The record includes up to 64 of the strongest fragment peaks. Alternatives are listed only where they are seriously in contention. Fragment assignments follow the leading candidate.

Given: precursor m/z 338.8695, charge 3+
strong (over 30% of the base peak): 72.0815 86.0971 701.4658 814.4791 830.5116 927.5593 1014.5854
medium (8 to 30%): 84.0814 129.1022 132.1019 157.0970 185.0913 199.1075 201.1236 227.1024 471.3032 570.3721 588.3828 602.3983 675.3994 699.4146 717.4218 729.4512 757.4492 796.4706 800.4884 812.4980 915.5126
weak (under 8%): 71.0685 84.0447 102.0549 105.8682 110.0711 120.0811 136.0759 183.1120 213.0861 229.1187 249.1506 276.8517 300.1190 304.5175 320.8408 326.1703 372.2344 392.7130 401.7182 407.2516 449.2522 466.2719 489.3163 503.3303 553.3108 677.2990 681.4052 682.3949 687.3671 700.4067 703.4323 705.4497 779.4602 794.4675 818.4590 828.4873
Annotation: 132.1019 y1 | 503.3303 y4 | 602.3983 y5 | 701.4658 y6 | 830.5116 y7 | 927.5593 y8 | 185.0913 b2 | 812.4980 y7-H2O | 157.0970 a2 | 199.1075 int. PE-CO | 201.1236 int. EV-CO | 227.1024 int. PE | 229.1187 int. EV | 326.1703 int. PEV | 372.2344 int. RSK | 471.3032 int. VRSK | 72.0815 immonium V | 84.0447 immonium E-H2O | 84.0814 immonium K-NH3 | 86.0971 immonium L/I | 102.0549 immonium E
First choice: SPEVVRSKL
Posterior probability: 98%
Runners-up: nothing close
PTMs: none
Formula: C44H79N13O14
Calculated monoisotopic mass: 1013.5869 Da
Mass error: -0.3 ppm
Bond coverage: 6 of 8
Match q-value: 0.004
Source protein: Zinc finger CCCH domain-containing protein 13 (ZC3H13, Q5T200)
Protein positions: 198-206
Measured neutral mass: 1013.587 Da
Residues whose order the peaks leave open: R6-K8

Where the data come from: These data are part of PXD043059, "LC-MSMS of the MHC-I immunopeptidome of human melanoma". Origin (species): Homo sapiens. Recorded for this sample: extract: MHC class I immunoprecipitated peptides. Note that the peptides were measured with no protease digestion. Spectrometer: orbitrap.